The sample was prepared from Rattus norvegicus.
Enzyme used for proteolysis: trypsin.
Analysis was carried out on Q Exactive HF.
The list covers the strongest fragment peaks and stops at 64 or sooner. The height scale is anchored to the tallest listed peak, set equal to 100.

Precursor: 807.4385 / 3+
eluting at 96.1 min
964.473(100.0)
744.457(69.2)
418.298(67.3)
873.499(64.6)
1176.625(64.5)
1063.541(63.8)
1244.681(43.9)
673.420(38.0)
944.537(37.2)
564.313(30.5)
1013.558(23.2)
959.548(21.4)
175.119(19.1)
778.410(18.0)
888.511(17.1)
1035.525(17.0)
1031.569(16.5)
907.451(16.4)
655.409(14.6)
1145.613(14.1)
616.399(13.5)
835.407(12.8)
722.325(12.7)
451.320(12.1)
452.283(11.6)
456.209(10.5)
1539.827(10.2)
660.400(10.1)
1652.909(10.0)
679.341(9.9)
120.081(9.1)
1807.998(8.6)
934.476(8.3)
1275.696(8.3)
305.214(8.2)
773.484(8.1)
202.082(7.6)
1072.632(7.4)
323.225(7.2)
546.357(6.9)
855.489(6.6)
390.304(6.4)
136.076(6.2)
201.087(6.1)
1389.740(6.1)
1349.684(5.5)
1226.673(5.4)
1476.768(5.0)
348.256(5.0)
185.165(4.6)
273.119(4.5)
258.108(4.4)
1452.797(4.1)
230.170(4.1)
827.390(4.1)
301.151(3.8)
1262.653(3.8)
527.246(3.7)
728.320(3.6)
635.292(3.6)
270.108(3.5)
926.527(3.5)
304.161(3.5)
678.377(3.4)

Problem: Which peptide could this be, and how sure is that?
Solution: [TMTpro]-IPTGAEASNVLVGEVDFLER
Confidence in the match: 0.99

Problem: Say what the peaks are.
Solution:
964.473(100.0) y8
744.457(69.2) b5
418.298(67.3) b1
873.499(64.6) b6
1176.625(64.5) y10
1063.541(63.8) y9
1244.681(43.9) b10
673.420(38.0) b4
944.537(37.2) b7
564.313(30.5) y4
1013.558(23.2) b8-H2O
959.548(21.4) unassigned
175.119(19.1) y1
778.410(18.0) y6
888.511(17.1) unassigned
1035.525(17.0) unassigned
1031.569(16.5) b8
907.451(16.4) y7
655.409(14.6) b4-H2O
1145.613(14.1) b9
616.399(13.5) b3
835.407(12.8) unassigned
722.325(12.7) unassigned
451.320(12.1) unassigned
452.283(11.6) unassigned
456.209(10.5) internal PTGAE
1539.827(10.2) unassigned
660.400(10.1) unassigned
1652.909(10.0) unassigned
679.341(9.9) y5
120.081(9.1) imm. F
1807.998(8.6) unassigned
934.476(8.3) unassigned
1275.696(8.3) y11
305.214(8.2) tag ion
773.484(8.1) unassigned
202.082(7.6) internal SN
1072.632(7.4) unassigned
323.225(7.2) unassigned
546.357(6.9) unassigned
855.489(6.6) b6-H2O
390.304(6.4) a1
136.076(6.2) unassigned
201.087(6.1) internal AE
1389.740(6.1) y12
1349.684(5.5) unassigned
1226.673(5.4) b10-H2O
1476.768(5.0) y13
348.256(5.0) unassigned
185.165(4.6) unassigned
273.119(4.5) internal ASN
258.108(4.4) internal GAE
1452.797(4.1) unassigned
230.170(4.1) unassigned
827.390(4.1) unassigned
301.151(3.8) internal SNV
1262.653(3.8) unassigned
527.246(3.7) internal PTGAEA
728.320(3.6) unassigned
635.292(3.6) unassigned
270.108(3.5) unassigned
926.527(3.5) b7-H2O
304.161(3.5) y2
678.377(3.4) unassigned

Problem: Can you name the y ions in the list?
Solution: y1, y2, y4, y5, y6, y7, y8, y9, y10, y11, y12 and y13.

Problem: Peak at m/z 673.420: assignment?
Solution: Ion: b4. m/z: 673.420. Corresponds to the first 4 residues (IPTG), charge 1+.

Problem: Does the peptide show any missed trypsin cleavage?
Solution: None.

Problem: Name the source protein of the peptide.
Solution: Sodium bicarbonate cotransporter 3 (Slc4a7, Q9R1N3), residues 426 to 445.